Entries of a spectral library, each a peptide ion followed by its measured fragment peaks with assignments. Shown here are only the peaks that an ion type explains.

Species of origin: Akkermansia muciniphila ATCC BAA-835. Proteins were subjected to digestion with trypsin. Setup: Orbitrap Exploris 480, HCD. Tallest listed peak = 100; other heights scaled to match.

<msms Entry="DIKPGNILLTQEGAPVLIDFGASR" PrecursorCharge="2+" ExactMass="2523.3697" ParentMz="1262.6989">
<peaks>
<pt moz="175.119" intensity="15" label="y_1"/>
<pt moz="269.123" intensity="14" label="internal PGN"/>
<pt moz="382.207" intensity="25" label="internal PGNI"/>
<pt moz="390.208" intensity="15" label="y_4"/>
<pt moz="495.294" intensity="28" label="internal PGNIL"/>
<pt moz="537.278" intensity="100" label="y_5"/>
<pt moz="652.303" intensity="42" label="y_6"/>
<pt moz="738.414" intensity="20" label="b_7"/>
<pt moz="765.384" intensity="15" label="y_7"/>
<pt moz="851.506" intensity="13" label="b_8"/>
<pt moz="878.471" intensity="26" label="y_8"/>
<pt moz="964.588" intensity="16" label="b_9"/>
<pt moz="1074.596" intensity="80" label="y_10"/>
<pt moz="1076.076" intensity="19" label="y_21-17(2+)"/>
<pt moz="1084.599" intensity="71" label="y_21(2+)"/>
<pt moz="1145.635" intensity="13" label="y_11"/>
<pt moz="1148.643" intensity="36" label="y_22(2+)"/>
<pt moz="1149.137" intensity="68" label="y_22(2+) M+1"/>
<pt moz="1202.653" intensity="56" label="y_12"/>
<pt moz="1205.180" intensity="37" label="y_23(2+)"/>
<pt moz="1205.681" intensity="82" label="y_23(2+) M+1"/>
<pt moz="1253.690" intensity="15" label="p-18(2+)"/>
<pt moz="1254.181" intensity="60" label="p-17(2+)"/>
<pt moz="1322.732" intensity="15" label="b_12"/>
<pt moz="1331.697" intensity="36" label="y_13"/>
<pt moz="1450.789" intensity="17" label="b_14"/>
<pt moz="1459.750" intensity="24" label="y_14"/>
<pt moz="1560.805" intensity="54" label="y_15"/>
<pt moz="1673.891" intensity="32" label="y_16"/>
<pt moz="1786.976" intensity="20" label="y_17"/>
</peaks>
</msms>
Chance of being right: 99%

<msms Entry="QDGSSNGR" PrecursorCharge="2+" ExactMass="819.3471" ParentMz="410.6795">
<peaks>
<pt moz="101.071" intensity="8" label="a_1"/>
<pt moz="144.076" intensity="5" label="internal NG-28"/>
<pt moz="172.070" intensity="5" label="internal NG"/>
<pt moz="175.119" intensity="17" label="y_1"/>
<pt moz="226.081" intensity="7" label="b_2-18"/>
<pt moz="227.066" intensity="17" label="b_2-17"/>
<pt moz="232.140" intensity="15" label="y_2"/>
<pt moz="346.183" intensity="19" label="y_3"/>
<pt moz="401.679" intensity="100" label="p-18(2+)"/>
<pt moz="433.215" intensity="48" label="y_4"/>
<pt moz="577.268" intensity="49" label="y_6"/>
<pt moz="692.296" intensity="20" label="y_7"/>
</peaks>
</msms>
Chance of being right: 99%

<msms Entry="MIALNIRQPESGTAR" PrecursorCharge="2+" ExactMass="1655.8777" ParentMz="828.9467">
<peaks>
<pt moz="175.119" intensity="36" label="y_1"/>
<pt moz="217.137" intensity="35" label="a_2"/>
<pt moz="229.128" intensity="9" label="y_2-17"/>
<pt moz="245.133" intensity="28" label="b_2"/>
<pt moz="316.168" intensity="40" label="b_3"/>
<pt moz="401.259" intensity="7" label="a_4"/>
<pt moz="429.250" intensity="7" label="b_4"/>
<pt moz="491.258" intensity="54" label="y_5"/>
<pt moz="557.802" intensity="12" label="y_10(2+)"/>
<pt moz="606.306" intensity="11" label="y_11-17(2+)"/>
<pt moz="698.377" intensity="9" label="y_13-17(2+)"/>
<pt moz="706.884" intensity="10" label="y_13(2+)"/>
<pt moz="717.349" intensity="44" label="y_7"/>
<pt moz="795.460" intensity="9" label="b_7-17"/>
<pt moz="812.481" intensity="22" label="b_7"/>
<pt moz="819.945" intensity="53" label="p-18(2+)"/>
<pt moz="820.438" intensity="100" label="p-17(2+)"/>
<pt moz="845.410" intensity="30" label="y_8"/>
<pt moz="940.541" intensity="16" label="b_8"/>
<pt moz="984.488" intensity="29" label="y_9-17"/>
<pt moz="1097.570" intensity="19" label="y_10-17"/>
<pt moz="1166.642" intensity="50" label="b_10"/>
<pt moz="1211.611" intensity="39" label="y_11-17"/>
<pt moz="1324.707" intensity="14" label="y_12-17"/>
<pt moz="1395.732" intensity="18" label="y_13-17"/>
<pt moz="1454.773" intensity="9" label="a_14"/>
<pt moz="1482.783" intensity="23" label="b_14"/>
</peaks>
</msms>
Chance of being right: 99%

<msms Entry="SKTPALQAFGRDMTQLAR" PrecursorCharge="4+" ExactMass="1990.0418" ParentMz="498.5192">
<peaks>
<pt moz="101.071" intensity="15" label="immonium Q"/>
<pt moz="120.081" intensity="11" label="immonium F"/>
<pt moz="169.098" intensity="5" label="internal PA"/>
<pt moz="175.119" intensity="9" label="y_1"/>
<pt moz="216.134" intensity="9" label="b_2"/>
<pt moz="242.150" intensity="3" label="internal LQ"/>
<pt moz="246.156" intensity="4" label="y_2"/>
<pt moz="317.183" intensity="5" label="b_3"/>
<pt moz="359.239" intensity="8" label="y_3"/>
<pt moz="363.712" intensity="4" label="b_7(2+)"/>
<pt moz="467.261" intensity="17" label="b_5-18"/>
<pt moz="485.272" intensity="27" label="b_5"/>
<pt moz="487.302" intensity="6" label="y_4"/>
<pt moz="524.271" intensity="24" label="y_9(2+)"/>
<pt moz="580.347" intensity="9" label="b_6-18"/>
<pt moz="588.345" intensity="4" label="y_5"/>
<pt moz="597.806" intensity="53" label="y_10(2+)"/>
<pt moz="624.817" intensity="4" label="y_11-17(2+)"/>
<pt moz="633.324" intensity="100" label="y_11(2+)"/>
<pt moz="688.349" intensity="4" label="y_12-18(2+)"/>
<pt moz="688.840" intensity="40" label="y_12-17(2+)"/>
<pt moz="697.353" intensity="40" label="y_12(2+)"/>
<pt moz="719.392" intensity="4" label="y_6"/>
<pt moz="753.897" intensity="5" label="y_13(2+)"/>
<pt moz="834.416" intensity="4" label="y_7"/>
<pt moz="1030.511" intensity="3" label="y_9-17"/>
</peaks>
</msms>
Chance of being right: 99%

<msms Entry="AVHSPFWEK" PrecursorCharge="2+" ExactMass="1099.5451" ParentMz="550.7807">
<peaks>
<pt moz="110.071" intensity="100" label="immonium H"/>
<pt moz="120.081" intensity="32" label="immonium F"/>
<pt moz="129.102" intensity="91" label="y_1-18"/>
<pt moz="143.118" intensity="43" label="a_2"/>
<pt moz="147.113" intensity="40" label="y_1"/>
<pt moz="159.092" intensity="66" label="immonium W"/>
<pt moz="308.172" intensity="38" label="b_3"/>
<pt moz="456.722" intensity="41" label="y_7-18(2+)"/>
<pt moz="465.727" intensity="77" label="y_7(2+)"/>
<pt moz="706.356" intensity="67" label="y_5"/>
<pt moz="793.389" intensity="69" label="y_6"/>
</peaks>
</msms>
Chance of being right: 99%